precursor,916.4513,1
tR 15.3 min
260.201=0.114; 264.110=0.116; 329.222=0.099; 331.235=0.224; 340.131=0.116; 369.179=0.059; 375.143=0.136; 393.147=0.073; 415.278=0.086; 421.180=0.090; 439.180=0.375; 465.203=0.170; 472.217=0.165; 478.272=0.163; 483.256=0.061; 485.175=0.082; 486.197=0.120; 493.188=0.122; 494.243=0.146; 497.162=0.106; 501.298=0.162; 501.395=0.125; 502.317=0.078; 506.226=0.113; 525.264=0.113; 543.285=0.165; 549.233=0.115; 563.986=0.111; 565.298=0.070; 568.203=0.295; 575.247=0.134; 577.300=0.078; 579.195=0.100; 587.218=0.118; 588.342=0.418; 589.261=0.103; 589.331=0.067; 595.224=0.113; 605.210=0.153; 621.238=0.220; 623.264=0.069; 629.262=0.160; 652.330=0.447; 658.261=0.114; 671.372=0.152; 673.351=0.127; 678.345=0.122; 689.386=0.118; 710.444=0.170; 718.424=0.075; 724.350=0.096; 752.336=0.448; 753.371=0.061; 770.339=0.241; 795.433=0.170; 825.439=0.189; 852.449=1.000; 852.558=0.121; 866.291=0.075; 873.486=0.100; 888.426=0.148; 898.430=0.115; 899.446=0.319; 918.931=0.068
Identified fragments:
260.201,y2
331.235,y3
393.147,internal-SSM(ox)A
421.180,b4-H2O
439.180,b4
478.272,y4
501.298,y5-CH4SO
565.298,y5
568.203,b5-H2O
588.342,y6-CH4SO
652.330,y6
689.386,y7-CH4SO
752.336,b7-H2O
753.371,y7
770.339,b7
852.449,p-CH4SO
898.430,p-H2O
Match: YTSSM(ox)ALK [high, 99%]
Modifications: oxidation on M5 | Monoisotopic mass: 915.4372 Da | Mass error: +7.5 ppm | Backbone bonds with an ion: 7 of 7 | Protein: Electrogenic sodium bicarbonate cotransporter 1 (SLC4A4, Q9Y6R1) | Residues: 704-711 | Protein's organism: Homo sapiens | Neutral mass: 915.444 Da | Stretches of unproven order: none

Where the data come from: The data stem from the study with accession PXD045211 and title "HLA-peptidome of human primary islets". The origin of the sample is Homo sapiens. Sample conditions: material: pancreatic islets; clinical group: non-diabetic donor; treatment: none (untreated); extract: HLA class I-bound peptides (W6/32 immunoprecipitation). There was no protease digestion in this experiment. The instrument in this experiment was timsTOF SCP.